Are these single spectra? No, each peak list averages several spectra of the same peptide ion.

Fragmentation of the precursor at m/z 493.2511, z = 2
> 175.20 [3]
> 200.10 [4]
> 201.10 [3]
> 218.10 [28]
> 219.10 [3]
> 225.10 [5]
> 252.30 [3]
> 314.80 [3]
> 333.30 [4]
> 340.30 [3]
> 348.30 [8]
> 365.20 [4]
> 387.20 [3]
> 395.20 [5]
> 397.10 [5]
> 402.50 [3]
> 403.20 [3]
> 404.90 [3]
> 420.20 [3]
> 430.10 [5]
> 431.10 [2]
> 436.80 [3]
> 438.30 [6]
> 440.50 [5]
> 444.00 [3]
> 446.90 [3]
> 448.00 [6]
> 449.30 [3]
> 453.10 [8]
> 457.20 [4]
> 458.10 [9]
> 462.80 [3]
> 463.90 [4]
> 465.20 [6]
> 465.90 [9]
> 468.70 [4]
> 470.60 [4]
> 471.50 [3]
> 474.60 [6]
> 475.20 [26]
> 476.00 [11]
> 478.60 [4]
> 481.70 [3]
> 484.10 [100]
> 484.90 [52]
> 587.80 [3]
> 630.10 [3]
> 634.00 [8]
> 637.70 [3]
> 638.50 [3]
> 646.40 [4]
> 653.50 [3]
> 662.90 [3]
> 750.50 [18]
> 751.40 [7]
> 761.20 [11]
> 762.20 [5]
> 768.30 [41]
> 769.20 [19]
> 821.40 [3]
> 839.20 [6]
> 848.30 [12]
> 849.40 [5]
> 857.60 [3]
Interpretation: HSDLSIDAK
Match confidence: 99%
Modifications: none
Formula: C41H68N12O16
Monoisotopic mass: 984.4876 Da
Order not shown by the fragments: D3-L4, S5-D7
Labelled peaks: 218.10 y2 | 225.10 b2 | 453.10 b4 | 484.10 precursor-H2O(2+) | 761.20 y7 | 762.20 y7 13C | 768.30 b7 | 769.20 b7 13C | 839.20 b8 | 848.30 y8 | 849.40 y8 13C

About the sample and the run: The sample material stems from Schizosaccharomyces pombe. MS/MS fragmentation: CID. Fragment m/z values are accurate only to about 0.5.